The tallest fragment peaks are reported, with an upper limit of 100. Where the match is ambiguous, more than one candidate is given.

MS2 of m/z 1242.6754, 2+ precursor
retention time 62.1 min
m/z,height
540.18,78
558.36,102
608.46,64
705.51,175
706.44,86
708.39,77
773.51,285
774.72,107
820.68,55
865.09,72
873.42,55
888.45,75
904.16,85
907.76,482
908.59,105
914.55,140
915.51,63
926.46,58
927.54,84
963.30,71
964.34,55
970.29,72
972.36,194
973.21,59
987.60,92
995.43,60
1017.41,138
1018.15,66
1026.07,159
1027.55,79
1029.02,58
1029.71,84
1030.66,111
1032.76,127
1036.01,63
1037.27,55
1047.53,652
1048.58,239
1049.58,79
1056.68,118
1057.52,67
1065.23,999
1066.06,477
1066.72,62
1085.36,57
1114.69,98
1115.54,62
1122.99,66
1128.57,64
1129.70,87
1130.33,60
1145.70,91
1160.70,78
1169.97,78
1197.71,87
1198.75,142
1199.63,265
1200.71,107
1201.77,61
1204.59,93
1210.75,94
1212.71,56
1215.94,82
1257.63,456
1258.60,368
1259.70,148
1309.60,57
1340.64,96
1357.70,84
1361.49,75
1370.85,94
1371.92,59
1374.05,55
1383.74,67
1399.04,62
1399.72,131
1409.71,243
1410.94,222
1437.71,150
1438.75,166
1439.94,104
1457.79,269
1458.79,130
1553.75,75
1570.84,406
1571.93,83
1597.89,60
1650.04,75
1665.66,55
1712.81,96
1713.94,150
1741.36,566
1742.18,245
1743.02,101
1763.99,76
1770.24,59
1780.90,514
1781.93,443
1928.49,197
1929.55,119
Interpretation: LLEGEESRISLPLPNFSSLNLR - 90%
Elemental formula: C110H182N30O35; Calculated monoisotopic mass: 2483.3384 Da; Precursor mass error: -0.9 ppm; Intensity explained: 38%; Bond coverage: 9 of 21; From protein: Vimentin (VIM, P08670); Species: Homo sapiens
Peak identities: y16 2+ (907.76), b8 (914.55), b8 13C (915.51), b9 (1027.55), y9 (1047.53), y9 13C (1048.58), y19 2+ (1065.23), y20 2+ (1129.70), y10 (1160.70), a11 (1199.63), y11 (1257.63), y11 13C (1258.60), y12 (1370.85), y12 13C (1371.92), a13 (1409.71), b13 (1437.71), b13 13C (1438.75), y13 (1457.79), y13 13C (1458.79), y14-NH3 (1553.75), y14 (1570.84), y14 13C (1571.93)

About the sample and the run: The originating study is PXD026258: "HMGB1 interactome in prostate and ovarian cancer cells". Sample origin: Homo sapiens. Experimental condition: material: cancer cells. Proteins were digested with trypsin. Acquisition details: instrument LTQ Orbitrap Velos, fragmentation CID. Fragments were measured at unit resolution, so match them within 0.5 m/z.